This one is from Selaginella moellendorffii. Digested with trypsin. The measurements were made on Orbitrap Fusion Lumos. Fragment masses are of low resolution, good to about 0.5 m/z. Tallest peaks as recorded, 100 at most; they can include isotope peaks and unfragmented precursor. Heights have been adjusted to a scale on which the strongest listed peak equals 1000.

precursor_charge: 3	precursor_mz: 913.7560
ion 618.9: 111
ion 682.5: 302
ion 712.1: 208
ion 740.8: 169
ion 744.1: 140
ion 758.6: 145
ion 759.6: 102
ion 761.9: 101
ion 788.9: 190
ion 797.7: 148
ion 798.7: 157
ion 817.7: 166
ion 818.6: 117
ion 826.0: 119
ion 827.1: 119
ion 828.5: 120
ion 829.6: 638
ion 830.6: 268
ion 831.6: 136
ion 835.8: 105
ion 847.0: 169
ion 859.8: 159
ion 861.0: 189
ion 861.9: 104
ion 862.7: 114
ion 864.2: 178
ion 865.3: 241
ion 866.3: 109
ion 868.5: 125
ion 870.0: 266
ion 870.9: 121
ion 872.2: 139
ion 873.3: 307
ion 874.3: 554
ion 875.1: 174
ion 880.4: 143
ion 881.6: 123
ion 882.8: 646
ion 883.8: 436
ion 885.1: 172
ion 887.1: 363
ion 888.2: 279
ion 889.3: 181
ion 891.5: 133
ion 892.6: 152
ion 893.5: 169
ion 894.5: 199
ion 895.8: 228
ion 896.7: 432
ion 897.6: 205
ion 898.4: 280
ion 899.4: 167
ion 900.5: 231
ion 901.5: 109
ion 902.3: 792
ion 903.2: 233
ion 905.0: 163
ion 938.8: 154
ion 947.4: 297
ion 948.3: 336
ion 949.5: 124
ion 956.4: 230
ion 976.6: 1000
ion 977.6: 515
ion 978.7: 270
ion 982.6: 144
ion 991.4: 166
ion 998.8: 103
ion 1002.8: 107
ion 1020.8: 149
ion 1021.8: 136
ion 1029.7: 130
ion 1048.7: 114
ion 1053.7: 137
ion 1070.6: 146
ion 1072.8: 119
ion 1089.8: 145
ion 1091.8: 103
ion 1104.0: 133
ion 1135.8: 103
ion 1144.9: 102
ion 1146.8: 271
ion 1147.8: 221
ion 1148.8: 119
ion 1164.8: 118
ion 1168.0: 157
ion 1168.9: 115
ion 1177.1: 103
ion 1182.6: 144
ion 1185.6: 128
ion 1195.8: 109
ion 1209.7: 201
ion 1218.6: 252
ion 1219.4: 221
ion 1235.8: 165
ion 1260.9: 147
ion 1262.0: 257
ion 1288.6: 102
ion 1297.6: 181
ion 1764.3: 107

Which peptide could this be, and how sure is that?
KIETQEGQSYADENGLFFM(+15.99)ETSAK
Confidence in the match: 0.99

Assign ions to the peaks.
682.5: y6, 740.8: b13++, 797.7: b14++, 826.0: b15++, 829.6: y7, 830.6: y7 M+1, 870.0: y15++, 882.8: b16++, 896.7: b8-H2O, 897.6: b8-H2O M+1, 956.4: b17++, 976.6: y8, 1029.7: b18++, 1070.6: y19++, 1089.8: y9, 1146.8: y10, 1147.8: y10 M+1, 1164.8: b10, 1168.0: b20++, 1235.8: b11, 1260.9: y11, 1262.0: b22++

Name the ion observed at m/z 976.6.
The signal at m/z 976.6 is annotated y8: the last 8 residues (FFMETSAK), charge 1+.

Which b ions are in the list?
b10, b11, b13, b14, b15, b16, b17, b18, b20 and b22.

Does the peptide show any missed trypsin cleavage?
1, after K1.